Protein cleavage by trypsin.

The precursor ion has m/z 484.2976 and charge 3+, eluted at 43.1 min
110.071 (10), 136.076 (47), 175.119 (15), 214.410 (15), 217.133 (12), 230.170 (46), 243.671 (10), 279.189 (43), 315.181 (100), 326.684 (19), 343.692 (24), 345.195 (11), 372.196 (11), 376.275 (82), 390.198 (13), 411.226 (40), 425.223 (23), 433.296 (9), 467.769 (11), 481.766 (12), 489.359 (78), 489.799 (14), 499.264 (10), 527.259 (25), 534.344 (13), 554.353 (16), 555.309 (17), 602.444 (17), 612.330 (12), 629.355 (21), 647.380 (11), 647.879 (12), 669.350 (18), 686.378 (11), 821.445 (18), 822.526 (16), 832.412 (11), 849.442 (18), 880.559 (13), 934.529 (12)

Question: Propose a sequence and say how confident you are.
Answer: (+229.16)-RGADGYLLK(+229.16)
ID confidence: very strong
Lower-ranked matches: nothing close

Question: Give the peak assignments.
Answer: {"b4 2+": 315.181, "y1": 376.275, "y2": 489.359, "Y immonium": 136.076, "whole tag": 230.170, "b5 2+": 343.692, "b6 2+": 425.223, "b4": 629.355, "b6": 849.442, "b5-NH3": 669.350, "a6": 821.445, "y3": 602.444, "y5": 822.526, "b7 2+": 481.766, "b4-NH3": 612.330, "b6-NH3": 832.412, "b5": 686.378}

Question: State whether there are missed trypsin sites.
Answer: 1, after R1.

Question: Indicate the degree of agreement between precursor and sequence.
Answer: By calculation the m/z is 484.2976, which means an error of 0.0 ppm.

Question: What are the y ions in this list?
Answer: y1, y2, y3 and y5.